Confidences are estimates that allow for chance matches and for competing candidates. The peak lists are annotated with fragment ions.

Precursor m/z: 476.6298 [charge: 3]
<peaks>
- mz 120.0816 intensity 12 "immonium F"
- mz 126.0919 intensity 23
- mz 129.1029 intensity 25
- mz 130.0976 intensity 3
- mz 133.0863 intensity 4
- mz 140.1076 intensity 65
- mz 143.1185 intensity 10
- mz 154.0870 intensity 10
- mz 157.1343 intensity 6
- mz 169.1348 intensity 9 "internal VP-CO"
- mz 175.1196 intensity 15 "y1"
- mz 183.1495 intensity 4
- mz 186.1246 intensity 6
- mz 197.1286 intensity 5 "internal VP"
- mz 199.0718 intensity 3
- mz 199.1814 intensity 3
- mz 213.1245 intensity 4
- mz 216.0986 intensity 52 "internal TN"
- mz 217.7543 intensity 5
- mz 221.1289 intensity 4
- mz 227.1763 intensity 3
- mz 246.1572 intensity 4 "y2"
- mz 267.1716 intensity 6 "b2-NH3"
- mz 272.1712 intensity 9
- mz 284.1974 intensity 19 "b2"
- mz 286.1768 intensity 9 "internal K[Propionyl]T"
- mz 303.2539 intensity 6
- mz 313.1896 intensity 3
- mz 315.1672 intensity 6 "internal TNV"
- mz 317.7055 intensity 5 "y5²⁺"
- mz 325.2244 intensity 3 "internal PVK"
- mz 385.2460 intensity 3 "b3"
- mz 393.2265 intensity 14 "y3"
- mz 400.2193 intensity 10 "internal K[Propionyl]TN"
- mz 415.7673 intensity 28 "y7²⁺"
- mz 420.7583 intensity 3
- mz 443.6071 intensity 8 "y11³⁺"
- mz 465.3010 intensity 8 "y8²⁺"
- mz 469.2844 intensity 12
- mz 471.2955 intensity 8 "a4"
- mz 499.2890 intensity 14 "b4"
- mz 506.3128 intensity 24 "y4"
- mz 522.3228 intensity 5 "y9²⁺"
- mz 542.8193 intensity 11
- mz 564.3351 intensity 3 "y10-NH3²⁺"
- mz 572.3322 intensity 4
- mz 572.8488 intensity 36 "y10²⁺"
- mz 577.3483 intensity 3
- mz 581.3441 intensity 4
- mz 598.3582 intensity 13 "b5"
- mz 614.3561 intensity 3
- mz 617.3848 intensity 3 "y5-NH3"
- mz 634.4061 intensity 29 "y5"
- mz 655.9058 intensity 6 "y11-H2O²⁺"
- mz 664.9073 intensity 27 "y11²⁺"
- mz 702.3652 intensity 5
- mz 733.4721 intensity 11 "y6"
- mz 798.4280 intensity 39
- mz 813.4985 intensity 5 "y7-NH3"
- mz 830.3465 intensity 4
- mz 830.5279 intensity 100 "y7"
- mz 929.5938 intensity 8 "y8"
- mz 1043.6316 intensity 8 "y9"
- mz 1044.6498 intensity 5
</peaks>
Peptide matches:
1. VK[Propionyl]TNVPVKLFAR (90%)
Theoretical neutral mass: 1426.8660 Da
Error: +1.1 ppm
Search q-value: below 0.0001
Taxon: Homo sapiens
Precursor neutral mass: 1426.868 Da
Order taken from the database: none

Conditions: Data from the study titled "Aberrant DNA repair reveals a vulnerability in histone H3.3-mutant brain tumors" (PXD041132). Sampled organism(s): Homo sapiens. Sample details: strain: U2OS; material: cells (histone gel bands from total extract). Enzymatic digestion was performed using trypsin. For these measurements the instrument was Q Exactive HF and fragmentation was done by HCD.